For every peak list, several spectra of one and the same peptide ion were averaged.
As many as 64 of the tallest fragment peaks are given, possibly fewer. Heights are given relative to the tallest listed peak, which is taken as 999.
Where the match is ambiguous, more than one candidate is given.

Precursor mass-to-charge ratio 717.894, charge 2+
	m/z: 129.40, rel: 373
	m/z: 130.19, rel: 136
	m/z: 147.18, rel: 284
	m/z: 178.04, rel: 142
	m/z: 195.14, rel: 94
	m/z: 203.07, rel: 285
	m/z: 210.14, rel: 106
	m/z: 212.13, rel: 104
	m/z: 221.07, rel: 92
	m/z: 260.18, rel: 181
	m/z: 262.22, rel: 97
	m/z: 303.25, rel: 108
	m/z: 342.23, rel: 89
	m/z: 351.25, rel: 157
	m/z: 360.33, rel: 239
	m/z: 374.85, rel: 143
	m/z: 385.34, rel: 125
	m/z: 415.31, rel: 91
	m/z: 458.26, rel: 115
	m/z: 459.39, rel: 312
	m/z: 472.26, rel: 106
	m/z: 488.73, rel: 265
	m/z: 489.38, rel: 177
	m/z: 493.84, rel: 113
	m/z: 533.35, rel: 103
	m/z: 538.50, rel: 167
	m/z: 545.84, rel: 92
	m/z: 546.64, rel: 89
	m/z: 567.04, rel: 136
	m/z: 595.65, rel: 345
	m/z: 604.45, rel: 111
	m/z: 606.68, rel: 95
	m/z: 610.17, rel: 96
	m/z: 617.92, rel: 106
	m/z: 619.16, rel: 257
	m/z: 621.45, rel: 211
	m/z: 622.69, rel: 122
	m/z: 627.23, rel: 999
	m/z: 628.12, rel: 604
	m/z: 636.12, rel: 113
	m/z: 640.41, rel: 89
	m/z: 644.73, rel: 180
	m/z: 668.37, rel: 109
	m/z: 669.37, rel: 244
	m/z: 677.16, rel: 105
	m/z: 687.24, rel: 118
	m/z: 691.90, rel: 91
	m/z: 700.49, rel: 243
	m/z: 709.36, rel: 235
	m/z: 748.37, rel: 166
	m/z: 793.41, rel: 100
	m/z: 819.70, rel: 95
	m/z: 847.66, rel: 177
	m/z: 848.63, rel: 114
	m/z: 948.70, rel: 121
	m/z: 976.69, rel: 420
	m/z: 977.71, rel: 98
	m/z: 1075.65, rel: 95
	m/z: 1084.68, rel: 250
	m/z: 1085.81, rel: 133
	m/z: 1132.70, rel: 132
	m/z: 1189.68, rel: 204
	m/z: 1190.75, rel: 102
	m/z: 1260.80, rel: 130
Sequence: GHRPAASAVEVGGVK
Match confidence: 0.99
PTMs: none
Formula: C61H103N21O19
Theoretical neutral mass: 1433.7739 Da
Backbone bonds with an ion: 9 of 14
Order taken from the database: G1-H2, P4-A8
What each peak is:
	m/z: 129.40, rel: 373, annotation: ?
	m/z: 130.19, rel: 136, annotation: ?
	m/z: 147.18, rel: 284, annotation: y1
	m/z: 178.04, rel: 142, annotation: ?
	m/z: 195.14, rel: 94, annotation: b2
	m/z: 203.07, rel: 285, annotation: ?
	m/z: 210.14, rel: 106, annotation: ?
	m/z: 212.13, rel: 104, annotation: ?
	m/z: 221.07, rel: 92, annotation: ?
	m/z: 260.18, rel: 181, annotation: ?
	m/z: 262.22, rel: 97, annotation: ?
	m/z: 303.25, rel: 108, annotation: y3
	m/z: 342.23, rel: 89, annotation: y4-H2O
	m/z: 351.25, rel: 157, annotation: b3
	m/z: 360.33, rel: 239, annotation: y4
	m/z: 374.85, rel: 143, annotation: ?
	m/z: 385.34, rel: 125, annotation: ?
	m/z: 415.31, rel: 91, annotation: ?
	m/z: 458.26, rel: 115, annotation: ?
	m/z: 459.39, rel: 312, annotation: y5
	m/z: 472.26, rel: 106, annotation: ?
	m/z: 488.73, rel: 265, annotation: ?
	m/z: 489.38, rel: 177, annotation: ?
	m/z: 493.84, rel: 113, annotation: ?
	m/z: 533.35, rel: 103, annotation: ?
	m/z: 538.50, rel: 167, annotation: b11(2+)
	m/z: 545.84, rel: 92, annotation: ?
	m/z: 546.64, rel: 89, annotation: ?
	m/z: 567.04, rel: 136, annotation: b12(2+)
	m/z: 595.65, rel: 345, annotation: b13(2+)
	m/z: 604.45, rel: 111, annotation: ?
	m/z: 606.68, rel: 95, annotation: ?
	m/z: 610.17, rel: 96, annotation: ?
	m/z: 617.92, rel: 106, annotation: ?
	m/z: 619.16, rel: 257, annotation: ?
	m/z: 621.45, rel: 211, annotation: ?
	m/z: 622.69, rel: 122, annotation: ?
	m/z: 627.23, rel: 999, annotation: ?
	m/z: 628.12, rel: 604, annotation: ?
	m/z: 636.12, rel: 113, annotation: ?
	m/z: 640.41, rel: 89, annotation: ?
	m/z: 644.73, rel: 180, annotation: ?
	m/z: 668.37, rel: 109, annotation: ?
	m/z: 669.37, rel: 244, annotation: ?
	m/z: 677.16, rel: 105, annotation: ?
	m/z: 687.24, rel: 118, annotation: ?
	m/z: 691.90, rel: 91, annotation: ?
	m/z: 700.49, rel: 243, annotation: ?
	m/z: 709.36, rel: 235, annotation: ?
	m/z: 748.37, rel: 166, annotation: b8
	m/z: 793.41, rel: 100, annotation: ?
	m/z: 819.70, rel: 95, annotation: ?
	m/z: 847.66, rel: 177, annotation: b9
	m/z: 848.63, rel: 114, annotation: b9 isotope
	m/z: 948.70, rel: 121, annotation: ?
	m/z: 976.69, rel: 420, annotation: b10
	m/z: 977.71, rel: 98, annotation: b10 isotope
	m/z: 1075.65, rel: 95, annotation: b11
	m/z: 1084.68, rel: 250, annotation: y12
	m/z: 1085.81, rel: 133, annotation: y12 isotope
	m/z: 1132.70, rel: 132, annotation: b12
	m/z: 1189.68, rel: 204, annotation: b13
	m/z: 1190.75, rel: 102, annotation: b13 isotope
	m/z: 1260.80, rel: 130, annotation: a14

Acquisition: Source species: Zea mays. Fragment ions were generated by HCD. Fragment masses are of low resolution, good to about 0.5 m/z.